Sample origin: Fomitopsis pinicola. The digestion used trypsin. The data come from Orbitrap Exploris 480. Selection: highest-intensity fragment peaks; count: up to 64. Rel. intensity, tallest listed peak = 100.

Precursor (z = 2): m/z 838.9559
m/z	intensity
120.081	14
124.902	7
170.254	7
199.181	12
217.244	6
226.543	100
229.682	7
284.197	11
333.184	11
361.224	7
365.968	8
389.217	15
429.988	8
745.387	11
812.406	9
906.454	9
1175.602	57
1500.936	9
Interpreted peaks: 120.081 is Imm-F | 199.181 is a2 | 284.197 is b3 | 333.184 is y3 | 389.217 is internal LGFA | 745.387 is y7 | 1175.602 is y11
First choice: ILGFAPSFVLSPDGTR (90%)
Mods: none | Calculated mass: 1675.8934 Da | Residues whose order the peaks leave open: I1-G3, F4-A5, P6-V9, L10-D13, G14-R16